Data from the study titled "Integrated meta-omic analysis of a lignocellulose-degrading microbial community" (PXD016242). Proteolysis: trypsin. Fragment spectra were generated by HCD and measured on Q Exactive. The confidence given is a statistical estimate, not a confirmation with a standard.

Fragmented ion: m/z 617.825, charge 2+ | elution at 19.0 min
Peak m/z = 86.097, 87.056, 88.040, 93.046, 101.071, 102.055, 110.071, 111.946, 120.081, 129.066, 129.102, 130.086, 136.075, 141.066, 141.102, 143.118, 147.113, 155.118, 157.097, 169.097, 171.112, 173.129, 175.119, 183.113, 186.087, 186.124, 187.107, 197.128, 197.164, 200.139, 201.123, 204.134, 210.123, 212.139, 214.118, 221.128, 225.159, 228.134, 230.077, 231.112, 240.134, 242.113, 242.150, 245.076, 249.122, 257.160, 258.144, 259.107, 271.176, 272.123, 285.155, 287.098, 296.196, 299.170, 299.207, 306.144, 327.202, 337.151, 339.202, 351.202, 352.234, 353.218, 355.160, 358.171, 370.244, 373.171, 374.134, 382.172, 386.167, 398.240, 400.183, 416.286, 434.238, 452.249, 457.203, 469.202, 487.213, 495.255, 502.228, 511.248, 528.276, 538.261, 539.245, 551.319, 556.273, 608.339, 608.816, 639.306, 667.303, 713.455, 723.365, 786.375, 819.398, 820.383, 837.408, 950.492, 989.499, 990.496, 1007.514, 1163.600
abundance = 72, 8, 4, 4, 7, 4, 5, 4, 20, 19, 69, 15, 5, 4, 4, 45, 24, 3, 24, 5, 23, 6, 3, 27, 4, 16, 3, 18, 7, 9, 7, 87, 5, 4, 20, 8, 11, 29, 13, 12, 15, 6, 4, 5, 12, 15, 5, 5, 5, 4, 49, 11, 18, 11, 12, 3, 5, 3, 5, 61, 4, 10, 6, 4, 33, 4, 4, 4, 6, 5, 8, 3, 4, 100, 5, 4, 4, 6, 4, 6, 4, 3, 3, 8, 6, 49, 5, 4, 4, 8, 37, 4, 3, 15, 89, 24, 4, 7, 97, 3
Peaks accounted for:
147.113  y1
204.134  y2
351.202  y3
452.249  y4
551.319  y5
608.339  y6
723.365  y7
837.408  y8
950.492  y9
1007.514  y10
1163.600  y12
129.066  b2
228.134  b3
285.155  b4
398.240  b5
129.102  y1-H2O
130.086  y1-NH3
186.124  y2-H2O
187.107  y2-NH3
434.238  y4-H2O
819.398  y8-H2O
820.383  y8-NH3
989.499  y10-H2O
990.496  y10-NH3
210.123  b3-H2O
495.255  b6-NH3
667.303  b8-NH3
101.071  a2
200.139  a3
257.160  a4
370.244  a5
608.816  prec-H2O++
143.118  int. GL-CO
157.097  int. GV
171.112  int. GL
173.129  int. VT-CO
183.113  int. VT-H2O
201.123  int. VT
214.118  int. GVG
221.128  int. TF-CO
230.077  int. ND
231.112  int. TF-H2O
240.134  int. GVT-H2O
249.122  int. TF
258.144  int. GVT
272.123  int. DGV
287.098  int. NDG
306.144  int. TFG
327.202  int. GVGL
373.171  int. DGVT
386.167  int. NDGV
400.183  int. GLND
86.097  imm L/I
87.056  imm N
88.040  imm D
120.081  imm F
Proposed peptides:
  AGVGLNDGVTFGK 99%
PTMs: none
Formula: C54H87N15O18
Intensity explained: 84%
Bonds covered: 12 of 12
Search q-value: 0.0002
Protein: cysteine-S-conjugate beta-lyase (Cthe_2800, A3DJ70)
Position in protein: 348-360
Protein's organism: Acetivibrio thermocellus
Stretches of unproven order: none